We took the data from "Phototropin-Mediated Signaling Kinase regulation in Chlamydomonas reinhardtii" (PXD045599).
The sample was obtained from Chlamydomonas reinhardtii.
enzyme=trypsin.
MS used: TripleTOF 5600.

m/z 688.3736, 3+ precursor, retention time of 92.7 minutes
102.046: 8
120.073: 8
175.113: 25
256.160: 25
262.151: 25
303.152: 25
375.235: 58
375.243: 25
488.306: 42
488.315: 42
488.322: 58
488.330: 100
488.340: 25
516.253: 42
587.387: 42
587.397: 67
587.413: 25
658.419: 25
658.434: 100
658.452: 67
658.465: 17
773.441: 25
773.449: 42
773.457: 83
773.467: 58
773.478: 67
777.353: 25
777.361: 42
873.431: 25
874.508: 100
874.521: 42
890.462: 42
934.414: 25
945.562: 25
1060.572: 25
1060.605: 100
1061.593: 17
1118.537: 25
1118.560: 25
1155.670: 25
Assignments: 262.15 = y2, 375.24 = y3, 488.32 = y4, 587.39 = y5, 658.42 = y6, 773.45 = y7, 874.51 = y8, 1060.57 = y10, 256.16 = b3, 777.35 = b7, 1118.54 = b10, 516.25 = b5-NH3
Likeliest peptide: AIANYDEILDATDAVLISR 99%
Calculated monoisotopic mass: 2062.0582 Da
Precursor mass error: +19.7 ppm
Bond coverage: 11 of 18
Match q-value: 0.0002
Source protein: Pyruvate kinase (CHLRE_03g144847v5, A0A2K3DV78)
Residues: 997-1015
Organism: Chlamydomonas reinhardtii